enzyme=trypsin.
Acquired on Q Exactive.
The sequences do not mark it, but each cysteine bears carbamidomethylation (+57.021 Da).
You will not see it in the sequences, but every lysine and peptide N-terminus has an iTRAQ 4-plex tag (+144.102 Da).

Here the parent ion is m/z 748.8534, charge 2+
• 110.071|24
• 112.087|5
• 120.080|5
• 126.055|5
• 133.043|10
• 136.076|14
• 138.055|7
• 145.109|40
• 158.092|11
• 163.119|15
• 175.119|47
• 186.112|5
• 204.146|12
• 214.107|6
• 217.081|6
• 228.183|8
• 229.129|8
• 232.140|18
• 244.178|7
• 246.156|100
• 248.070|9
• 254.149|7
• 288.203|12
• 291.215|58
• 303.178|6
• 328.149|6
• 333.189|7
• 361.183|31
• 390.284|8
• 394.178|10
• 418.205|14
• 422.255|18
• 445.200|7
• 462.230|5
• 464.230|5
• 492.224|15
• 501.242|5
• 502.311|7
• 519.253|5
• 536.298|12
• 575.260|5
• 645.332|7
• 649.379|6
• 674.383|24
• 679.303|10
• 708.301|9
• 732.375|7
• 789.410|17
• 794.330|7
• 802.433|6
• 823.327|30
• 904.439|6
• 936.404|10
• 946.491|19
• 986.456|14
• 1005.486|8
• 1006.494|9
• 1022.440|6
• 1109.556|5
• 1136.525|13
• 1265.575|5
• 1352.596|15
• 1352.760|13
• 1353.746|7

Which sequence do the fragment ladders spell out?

Precursor m/z 748.8534 at 2+ works out to 1495.692 Da neutral mass.

y ions read from the C-terminal end; the starting point is water plus a proton (19.018):
y1 175.119: +156.101 = R
y2 246.156: +71.037 = A
y4 462.230: +216.074 = perhaps D + T, or E + S (order unknown)
y6 674.383: +212.153 = perhaps L/I + V (order unknown)
y7 789.410: +115.027 = D
y8 904.439: +115.029 = D
y9 1005.486: +101.047 = T
y11 1265.575: +260.089 = perhaps E + M (order unknown)
MH+ minus the last y ion: 231.12 = S with the terminal +144.10

From a start of one proton (1.007), the b ions read from the N-terminal end:
b1 232.140: +231.133 = S with the terminal +144.10
b2 361.183: +129.043 = E
b3 492.224: +131.041 = M
b5 708.301: +216.077 = perhaps D + T, or E + S (order unknown)
b6 823.327: +115.026 = D
b7 936.404: +113.077 = L/I
b9 1136.525: +200.121 = perhaps L/I + S, or T + V (order unknown)
Subtracting water and the last b ion from MH+: 342.16 = perhaps R + W (order unknown)

b 936.404 plus y 462.230 differs from the neutral mass plus two protons by 99.07 = V
b 1136.525 plus y 462.230 differs from the neutral mass plus two protons by 101.05 = T
b 1136.525 plus y 246.156 differs from the neutral mass plus two protons by 115.03 = D

Calculated mass 1495.695 Da; matched peptide SEMTDDLVTDAR. The mass differences alone cannot distinguish L from I.

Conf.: very high
Fragment annotation: imm. R-NH3 at 112.087; intact tag at 145.109; y(1)-NH3 at 158.092; y(1) at 175.119; a(1) at 204.146; internal-TD at 217.081; y(2)-NH3 at 229.129; b(1) at 232.140; y(2) at 246.156; a(2) at 333.189; b(2) at 361.183; y(4)-NH3 at 445.200; y(4) at 462.230; a(3) at 464.230; b(3) at 492.224; b(4)-H2O at 575.260; y(6) at 674.383; b(5) at 708.301; y(7) at 789.410; b(6) at 823.327; y(8) at 904.439; b(7) at 936.404; y(9) at 1005.486; y(9) iso1 at 1006.494; b(9) at 1136.525; y(11) at 1265.575